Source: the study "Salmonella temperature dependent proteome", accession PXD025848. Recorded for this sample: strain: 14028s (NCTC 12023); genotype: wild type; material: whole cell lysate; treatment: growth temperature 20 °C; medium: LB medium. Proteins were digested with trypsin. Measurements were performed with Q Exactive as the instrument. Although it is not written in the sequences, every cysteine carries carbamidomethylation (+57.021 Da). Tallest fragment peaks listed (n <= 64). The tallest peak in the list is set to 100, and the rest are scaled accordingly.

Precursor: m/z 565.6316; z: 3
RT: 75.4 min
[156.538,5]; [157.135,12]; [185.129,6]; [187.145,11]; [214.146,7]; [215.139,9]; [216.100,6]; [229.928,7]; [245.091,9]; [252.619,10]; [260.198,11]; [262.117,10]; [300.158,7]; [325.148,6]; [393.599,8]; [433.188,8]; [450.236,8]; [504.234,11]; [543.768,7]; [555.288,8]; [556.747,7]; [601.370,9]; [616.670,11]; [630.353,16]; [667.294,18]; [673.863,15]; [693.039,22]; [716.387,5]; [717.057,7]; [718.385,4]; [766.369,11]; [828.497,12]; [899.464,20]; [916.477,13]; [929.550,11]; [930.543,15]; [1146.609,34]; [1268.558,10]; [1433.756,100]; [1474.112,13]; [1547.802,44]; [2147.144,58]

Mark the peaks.
  187.145 internal LT-CO
  215.139 internal LT
  245.091 b2-NH3
  260.198 y2
  262.117 b2
  630.353 y11++
  673.863 y12++
  766.369 b14-NH3++
  930.543 y8
  1146.609 y10
  1433.756 y13
  1547.802 y14

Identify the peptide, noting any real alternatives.
FNSSLSEDGQRLTLK
ID confidence: very high
Likely interfering peptide: HHQTYVTNLNNLIK, 3+, precursor 565.64. Ions: b4 504.234, y5 601.370, b5 667.294, y7 828.497